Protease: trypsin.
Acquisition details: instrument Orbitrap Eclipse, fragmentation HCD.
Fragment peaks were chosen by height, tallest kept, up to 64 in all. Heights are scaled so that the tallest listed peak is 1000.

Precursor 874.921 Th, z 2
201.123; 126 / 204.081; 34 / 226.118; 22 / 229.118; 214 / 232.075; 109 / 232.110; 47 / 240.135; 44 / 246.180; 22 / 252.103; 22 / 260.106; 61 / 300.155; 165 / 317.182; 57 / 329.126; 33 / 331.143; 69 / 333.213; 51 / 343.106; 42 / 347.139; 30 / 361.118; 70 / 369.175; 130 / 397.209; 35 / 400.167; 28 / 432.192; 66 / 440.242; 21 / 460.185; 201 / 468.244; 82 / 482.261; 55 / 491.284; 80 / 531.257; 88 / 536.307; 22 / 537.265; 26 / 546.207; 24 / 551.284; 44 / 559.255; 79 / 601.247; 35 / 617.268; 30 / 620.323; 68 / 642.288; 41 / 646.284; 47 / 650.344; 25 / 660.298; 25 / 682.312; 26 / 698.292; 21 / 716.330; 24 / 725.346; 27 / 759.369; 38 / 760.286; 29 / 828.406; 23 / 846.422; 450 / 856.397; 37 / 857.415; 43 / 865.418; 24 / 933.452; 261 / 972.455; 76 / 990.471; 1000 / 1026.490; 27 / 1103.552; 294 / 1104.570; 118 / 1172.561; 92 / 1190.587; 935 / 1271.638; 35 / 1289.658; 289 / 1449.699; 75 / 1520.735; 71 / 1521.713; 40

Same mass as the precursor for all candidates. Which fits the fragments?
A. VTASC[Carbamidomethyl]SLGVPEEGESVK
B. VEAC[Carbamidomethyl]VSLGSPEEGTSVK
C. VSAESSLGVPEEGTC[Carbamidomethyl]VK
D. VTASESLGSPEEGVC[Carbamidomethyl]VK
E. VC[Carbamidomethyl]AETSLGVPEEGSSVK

The answer is VEAC[Carbamidomethyl]VSLGSPEEGTSVK, option B. The number of matched b and y ions is 3 for A, 19 for B, 1 for C, 3 for D and 7 for E.

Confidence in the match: confident
Annotation:
201.123	a2
204.081	internal AC[Carbamidomethyl]-CO
229.118	b2
232.075	internal AC[Carbamidomethyl]
232.110	internal C[Carbamidomethyl]V-CO
246.180	y2
260.106	internal C[Carbamidomethyl]V
300.155	b3
329.126	internal C[Carbamidomethyl]VS-H2O
331.143	internal AC[Carbamidomethyl]V
333.213	y3
343.106	internal EAC[Carbamidomethyl]-H2O
347.139	internal C[Carbamidomethyl]VS
361.118	internal EAC[Carbamidomethyl]
432.192	a4
460.185	b4
491.284	y5
531.257	a5
559.255	b5
601.247	internal PEEGTS
620.323	y6
646.284	b6
725.346	y14++
759.369	b7
828.406	y8-H2O
846.422	y8
933.452	y9
972.455	y10-H2O
990.471	y10
1103.552	y11
1190.587	y12
1271.638	y13-H2O
1289.658	y13
1449.699	y14
1520.735	y15